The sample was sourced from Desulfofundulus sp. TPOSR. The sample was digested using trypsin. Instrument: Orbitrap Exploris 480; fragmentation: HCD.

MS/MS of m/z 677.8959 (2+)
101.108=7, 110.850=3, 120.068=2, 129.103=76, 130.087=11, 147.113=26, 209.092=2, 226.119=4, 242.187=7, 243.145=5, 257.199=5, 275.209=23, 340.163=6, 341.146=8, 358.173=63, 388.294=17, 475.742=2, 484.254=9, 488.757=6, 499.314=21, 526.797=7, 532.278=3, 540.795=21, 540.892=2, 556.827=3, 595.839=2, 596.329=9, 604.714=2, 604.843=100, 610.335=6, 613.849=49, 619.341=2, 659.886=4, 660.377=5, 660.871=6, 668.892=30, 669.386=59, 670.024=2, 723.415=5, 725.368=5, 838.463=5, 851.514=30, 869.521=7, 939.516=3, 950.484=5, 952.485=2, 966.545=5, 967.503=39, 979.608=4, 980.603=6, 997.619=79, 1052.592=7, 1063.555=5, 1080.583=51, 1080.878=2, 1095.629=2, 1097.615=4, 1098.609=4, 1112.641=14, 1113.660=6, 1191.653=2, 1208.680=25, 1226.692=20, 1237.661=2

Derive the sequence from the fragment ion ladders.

Taking the precursor at m/z 677.8959 with its charge of 2+, we get a neutral mass of 1353.777 Da.

Here is the y series, read from the C-terminus and starting from water plus a proton (19.018):
y1 147.113: +128.095 = K
y2 275.209: +128.096 = K
y3 388.294: +113.085 = L/I
y? 997.619: +609.325 = an open gap
y? 1112.641: +115.022 = D
y? 1226.692: +114.051 = N
How far from the last y ion to MH+? 128.09 = K

Here is the b series, read from the N-terminus and starting from a proton (1.007):
b2 243.145: +242.138 = a gap consistent with E + L/I, or K + N
b3 358.173: +115.028 = D
b? 725.368: +367.195 = an open gap
b? 838.463: +113.095 = L/I
b? 967.503: +129.040 = E
b? 1080.583: +113.080 = L/I
b? 1208.680: +128.097 = K
Interval from the last b ion to the full peptide (MH+ less H2O): 128.09 = K

Sequence with mass gaps: KND[367.195 Da]LELKK. L stands for leucine or isoleucine, which have the same mass.

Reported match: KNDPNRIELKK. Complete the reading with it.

The gap of 367.195 is PNR, calculated 367.197.
Whole peptide: calculated 1353.773 Da, measured 1353.777.

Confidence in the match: confident, 99%
Peak labels: 147.113 = y1 +K, 275.209 = y2 +K, 388.294 = y3 +L, 997.619 = y8, 499.314 = y8^2, 1112.641 = y9 +D, 556.827 = y9^2, 1226.692 = y10 +N, 613.849 = y10^2, 243.145 = b2 +KN, 358.173 = b3 +D, 725.368 = b6 +PNR, 838.463 = b7 +I, 967.503 = b8 +E, 484.254 = b8^2, 1080.583 = b9 +L, 540.795 = b9^2, 1208.680 = b10 +K, 604.843 = b10^2, 129.103 = y1-H2O, 130.087 = y1-NH3, 257.199 = y2-H2O, 979.608 = y8-H2O, 1095.629 = y9-NH3, 226.119 = b2-NH3, 340.163 = b3-H2O, 341.146 = b3-NH3, 475.742 = b8-NH3^2, 1063.555 = b9-NH3, 532.278 = b9-NH3^2, 1191.653 = b10-NH3, 595.839 = b10-H2O^2, 596.329 = b10-NH3^2, 101.108 = a1, 1052.592 = a9, 668.892 = parent-H2O^2, 669.386 = parent-NH3^2, 242.187 = int. LK, 610.335 = int. PNRIE, 723.415 = int. PNRIEL